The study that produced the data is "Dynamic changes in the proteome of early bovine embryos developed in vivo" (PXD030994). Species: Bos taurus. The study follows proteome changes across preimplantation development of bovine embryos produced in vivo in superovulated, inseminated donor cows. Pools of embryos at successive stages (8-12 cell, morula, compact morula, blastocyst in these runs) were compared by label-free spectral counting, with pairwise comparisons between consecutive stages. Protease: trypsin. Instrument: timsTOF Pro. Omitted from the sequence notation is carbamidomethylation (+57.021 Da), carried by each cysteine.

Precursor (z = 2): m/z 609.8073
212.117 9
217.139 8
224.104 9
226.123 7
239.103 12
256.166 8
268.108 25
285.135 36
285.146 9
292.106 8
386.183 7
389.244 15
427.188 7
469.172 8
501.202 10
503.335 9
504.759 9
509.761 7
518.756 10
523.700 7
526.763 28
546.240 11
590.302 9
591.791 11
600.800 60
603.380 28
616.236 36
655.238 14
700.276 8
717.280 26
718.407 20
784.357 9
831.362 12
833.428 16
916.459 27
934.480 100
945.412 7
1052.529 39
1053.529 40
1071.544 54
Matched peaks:
y3: 389.244
y5: 603.380
y6: 718.407
y7: 833.428
y8: 934.480
y9: 1071.544
b2: 285.135
b3: 386.183
b4: 501.202
b5: 616.236
b6: 717.280
y8-H2O: 916.459
y9-H2O: 1053.529
p-H2O++: 600.800
Putative peptide: FHTDDTINKK 0.99
Mods: none; Elemental formula: C53H83N15O18; Error: -3.3 ppm; From protein: Metalloendopeptidase (TLL2, F1MF35); Species: Bos taurus; Residues whose order the peaks leave open: N8-K10